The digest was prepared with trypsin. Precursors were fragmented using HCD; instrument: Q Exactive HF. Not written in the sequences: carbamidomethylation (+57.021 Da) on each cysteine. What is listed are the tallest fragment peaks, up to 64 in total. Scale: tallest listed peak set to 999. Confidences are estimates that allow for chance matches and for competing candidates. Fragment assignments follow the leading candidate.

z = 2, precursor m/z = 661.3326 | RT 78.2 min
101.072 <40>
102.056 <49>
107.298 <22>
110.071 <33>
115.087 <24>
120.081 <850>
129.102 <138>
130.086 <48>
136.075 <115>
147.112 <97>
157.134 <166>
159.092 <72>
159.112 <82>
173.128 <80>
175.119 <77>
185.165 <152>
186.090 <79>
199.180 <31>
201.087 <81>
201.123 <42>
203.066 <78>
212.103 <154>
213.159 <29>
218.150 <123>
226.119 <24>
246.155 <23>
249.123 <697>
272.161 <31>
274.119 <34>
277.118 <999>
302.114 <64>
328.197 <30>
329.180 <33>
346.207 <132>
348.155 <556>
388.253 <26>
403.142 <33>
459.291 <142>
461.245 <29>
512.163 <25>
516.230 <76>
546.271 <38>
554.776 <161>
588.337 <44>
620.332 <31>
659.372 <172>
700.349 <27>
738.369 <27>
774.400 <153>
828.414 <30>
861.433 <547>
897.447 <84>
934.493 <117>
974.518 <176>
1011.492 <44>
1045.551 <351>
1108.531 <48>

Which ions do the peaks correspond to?
y(1) +K 147.112
y(2) +A 218.150
y(3) +Q 346.207
y(4) +L 459.291
y(5) +E 588.337
y(6) +A 659.372
y(7) +D 774.400
y(8) +S 861.433
y(9) +L 974.518
y(10) +A 1045.551
b(2) +FE 277.118
b(3) +A 348.155
b(4) +L 461.245
y(1)-18 129.102
y(1)-17 130.086
y(2)-17 201.123
y(3)-18 328.197
y(3)-17 329.180
a(2) 249.123
int EA 201.087
int SD 203.066
int ALS 272.161
imm Q 101.072
imm E 102.056
imm F 120.081

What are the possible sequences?
#1 FEALSDAELQAK	99%

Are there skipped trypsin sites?
The peptide contains none.

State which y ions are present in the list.
y1, y2, y3, y4, y5, y6, y7, y8, y9 and y10.

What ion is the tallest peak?
m/z 277.118 is assigned as b(2), that is, the first 2 residues (FE), charge 1+.